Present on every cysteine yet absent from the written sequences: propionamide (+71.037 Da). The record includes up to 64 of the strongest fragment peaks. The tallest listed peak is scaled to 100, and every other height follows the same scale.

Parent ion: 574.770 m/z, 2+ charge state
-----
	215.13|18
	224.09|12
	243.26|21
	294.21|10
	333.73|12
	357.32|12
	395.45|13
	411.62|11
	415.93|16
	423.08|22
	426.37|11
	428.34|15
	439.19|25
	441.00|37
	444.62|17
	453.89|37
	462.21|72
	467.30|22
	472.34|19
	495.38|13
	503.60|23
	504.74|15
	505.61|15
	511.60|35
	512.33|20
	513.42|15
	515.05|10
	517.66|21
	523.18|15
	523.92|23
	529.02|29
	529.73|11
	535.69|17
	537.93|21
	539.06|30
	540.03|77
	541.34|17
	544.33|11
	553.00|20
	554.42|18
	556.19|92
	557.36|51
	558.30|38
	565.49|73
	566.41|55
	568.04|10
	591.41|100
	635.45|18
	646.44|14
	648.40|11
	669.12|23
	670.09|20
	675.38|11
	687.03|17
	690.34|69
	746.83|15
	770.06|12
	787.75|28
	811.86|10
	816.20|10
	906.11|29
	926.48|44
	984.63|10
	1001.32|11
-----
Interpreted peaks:
y4	462.21
y5	591.41
y6	690.34
y8(2+)	453.89
b2	243.26
b8-H2O	926.48
a2	215.13
precursor-H2O(2+)	565.49
Peptide call: EISEVEKEGE, 99%
PTMs: none; Theoretical neutral mass: 1147.5245 Da; Matched intensity: 27%; Bond coverage: 4 of 9; Organism: Eubacterium maltosivorans; Observed mass: 1147.525 Da

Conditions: Sampled organism(s): Eubacterium maltosivorans. Experimental condition: material: cells; time: late exponential phase. Proteins were proteolysed with trypsin. MS2 spectra: CID, acquired on LTQ Orbitrap. Fragment masses are of low resolution, good to about 0.5 m/z.